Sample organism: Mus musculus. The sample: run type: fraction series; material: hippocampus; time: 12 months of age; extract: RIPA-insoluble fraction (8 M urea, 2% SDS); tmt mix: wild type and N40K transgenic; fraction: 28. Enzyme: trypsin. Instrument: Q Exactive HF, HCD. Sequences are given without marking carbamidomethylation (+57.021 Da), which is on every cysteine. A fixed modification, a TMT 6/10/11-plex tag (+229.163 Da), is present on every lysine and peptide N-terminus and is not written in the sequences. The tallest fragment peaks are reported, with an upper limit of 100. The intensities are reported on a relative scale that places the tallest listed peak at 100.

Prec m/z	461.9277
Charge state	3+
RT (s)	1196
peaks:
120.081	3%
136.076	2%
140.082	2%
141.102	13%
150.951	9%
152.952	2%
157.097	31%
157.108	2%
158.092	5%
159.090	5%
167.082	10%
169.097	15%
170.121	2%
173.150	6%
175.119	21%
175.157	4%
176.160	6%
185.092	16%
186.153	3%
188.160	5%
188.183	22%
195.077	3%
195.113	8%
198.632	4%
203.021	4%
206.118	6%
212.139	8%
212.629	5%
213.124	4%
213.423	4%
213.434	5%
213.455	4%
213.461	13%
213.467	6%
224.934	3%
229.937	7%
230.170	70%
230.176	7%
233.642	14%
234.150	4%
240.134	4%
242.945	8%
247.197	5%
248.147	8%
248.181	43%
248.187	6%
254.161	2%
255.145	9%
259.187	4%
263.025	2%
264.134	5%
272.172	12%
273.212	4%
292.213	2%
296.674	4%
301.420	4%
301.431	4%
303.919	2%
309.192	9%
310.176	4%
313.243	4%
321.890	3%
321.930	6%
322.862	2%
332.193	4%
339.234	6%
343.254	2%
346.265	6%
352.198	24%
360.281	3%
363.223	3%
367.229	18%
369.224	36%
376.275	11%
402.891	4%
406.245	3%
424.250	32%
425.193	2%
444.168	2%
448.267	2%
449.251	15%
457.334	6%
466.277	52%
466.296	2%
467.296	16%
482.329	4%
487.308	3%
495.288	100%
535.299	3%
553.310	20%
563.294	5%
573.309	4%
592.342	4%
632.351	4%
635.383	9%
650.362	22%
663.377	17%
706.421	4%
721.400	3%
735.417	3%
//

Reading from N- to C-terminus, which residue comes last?
Arginine (R)

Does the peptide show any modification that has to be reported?
No, there is none to report.

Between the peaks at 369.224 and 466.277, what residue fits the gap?
The separation is 97.053, consistent with proline (P) at residue mass 97.053.

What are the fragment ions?
ion	m/z
y1	175.12
y2	272.17
y3	369.22
y4	466.28
y4²⁺	233.64
y5	553.31
y6	650.36
y7	721.40
b1	367.23
b2	424.25
b2²⁺	212.63
b3	495.29
b3²⁺	248.15
b4	592.34
b4²⁺	296.67
b5	663.38
b5²⁺	332.19
y1-H2O	157.11
y1-NH3	158.09
y2-H2O	254.16
y2-NH3	255.15
y3-NH3	352.20
y4-H2O	448.27
y4-NH3	449.25
y5-H2O	535.30
y6-H2O	632.35
a1	339.23
a3	467.30
a5	635.38
int. AP-CO	141.10
int. PS-CO	157.10
int. PS-H2O	167.08
int. AP	169.10
int. PS	185.09
int. PP	195.11
int. APA	240.13
whole tag	230.17

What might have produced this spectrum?
#1 HGAPAAPSPPPR [99%]

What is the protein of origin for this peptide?
TBC1 domain family member 10B (Tbc1d10b, Q8BHL3), residues 15 to 26.

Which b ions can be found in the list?
b1, b2, b3, b4 and b5.